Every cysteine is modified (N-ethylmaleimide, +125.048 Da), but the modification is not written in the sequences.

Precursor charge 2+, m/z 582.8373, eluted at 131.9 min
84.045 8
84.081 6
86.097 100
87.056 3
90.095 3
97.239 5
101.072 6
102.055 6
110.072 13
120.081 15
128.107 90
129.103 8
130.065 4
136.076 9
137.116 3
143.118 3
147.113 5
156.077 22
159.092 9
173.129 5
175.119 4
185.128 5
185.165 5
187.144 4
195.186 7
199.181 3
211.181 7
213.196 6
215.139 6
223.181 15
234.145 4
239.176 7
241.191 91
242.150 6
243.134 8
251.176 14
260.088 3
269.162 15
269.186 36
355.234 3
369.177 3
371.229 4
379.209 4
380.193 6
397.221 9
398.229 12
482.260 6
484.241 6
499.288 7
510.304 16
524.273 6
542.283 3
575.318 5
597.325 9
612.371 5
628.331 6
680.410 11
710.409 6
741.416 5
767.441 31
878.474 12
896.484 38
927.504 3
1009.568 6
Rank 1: (+42.01)-LLESGIIQIH
How sure: fairly confident, 85%
Mass error: +4.3 ppm; Share of listed intensity explained: 74%; Cleavages seen: 9 of 9; Source protein: Stress-induced-phosphoprotein 1 (Stip1, Q9VPN5); Taxon: Drosophila melanogaster; Stretches of unproven order: none
Peaks accounted for: {"immonium E-18": 84.045, "immonium L/I": 86.097, "immonium Q": 101.072, "immonium E": 102.055, "immonium H": 110.072, "a1": 128.107, "y1": 156.077, "int LE-28": 215.139, "a2": 241.191, "int IQ": 242.150, "int LE": 243.134, "b2-18": 251.176, "y2": 269.162, "b2": 269.186, "int IIQ": 355.234, "int SGII": 371.229, "y3-18": 379.209, "y3-17": 380.193, "y3": 397.221, "b3": 398.229, "y4": 510.304, "b5-18": 524.273, "b5": 542.283, "y6": 680.410, "y7": 767.441, "y8-18": 878.474, "y8": 896.484, "y9": 1009.568}

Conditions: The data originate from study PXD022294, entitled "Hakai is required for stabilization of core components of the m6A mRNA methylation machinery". Species sampled: Drosophila melanogaster. Conditions of this sample: strain: S2R+; material: cells; silac mix: Hakai knockdown (heavy) vs lacZ control knockdown (light), forward. Digestion enzyme: trypsin. Instrument and fragmentation method: Q Exactive Plus, HCD.